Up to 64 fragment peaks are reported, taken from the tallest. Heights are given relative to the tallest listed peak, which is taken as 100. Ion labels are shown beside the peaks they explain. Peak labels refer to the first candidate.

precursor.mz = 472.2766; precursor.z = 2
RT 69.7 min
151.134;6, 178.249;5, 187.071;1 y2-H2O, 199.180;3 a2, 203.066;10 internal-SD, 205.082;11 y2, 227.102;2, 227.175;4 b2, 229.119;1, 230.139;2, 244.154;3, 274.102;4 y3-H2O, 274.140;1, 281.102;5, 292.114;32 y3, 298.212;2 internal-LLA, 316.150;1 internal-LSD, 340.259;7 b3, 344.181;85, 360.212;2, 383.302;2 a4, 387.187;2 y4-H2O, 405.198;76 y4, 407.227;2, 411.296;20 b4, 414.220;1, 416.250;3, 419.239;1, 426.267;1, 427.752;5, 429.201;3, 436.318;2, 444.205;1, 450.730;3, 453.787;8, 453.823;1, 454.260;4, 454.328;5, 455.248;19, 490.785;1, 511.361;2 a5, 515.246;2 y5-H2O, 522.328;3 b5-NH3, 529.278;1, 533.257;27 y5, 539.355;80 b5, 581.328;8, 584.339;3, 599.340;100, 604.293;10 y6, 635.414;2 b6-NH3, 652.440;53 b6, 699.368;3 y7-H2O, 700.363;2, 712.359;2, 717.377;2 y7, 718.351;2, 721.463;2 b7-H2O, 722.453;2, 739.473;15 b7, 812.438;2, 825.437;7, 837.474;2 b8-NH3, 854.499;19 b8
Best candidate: LLLAQLSDA, almost certain
Mods: none; Elemental formula: C42H74N10O14; Monoisotopic mass: 942.5386 Da; Error: +0.1 ppm; From protein: Transmembrane protein 9B (TMEM9B, Q9NQ34); Location: 25-33; Taxon: Homo sapiens; Observed mass: 942.539 Da; Order not fixed by the main ion series: none

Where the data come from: organism=Homo sapiens. Experimental condition: material: CD34-enriched hematopoietic progenitor cells from mobilized blood; clinical group: benign (no hematological malignancy); extract: HLA class I peptides (W6/32 immunoaffinity); method: nano-LC-MS/MS, Orbitrap Fusion Lumos, CID, positive. There was no protease digestion in this experiment. Ions fragmented via CID.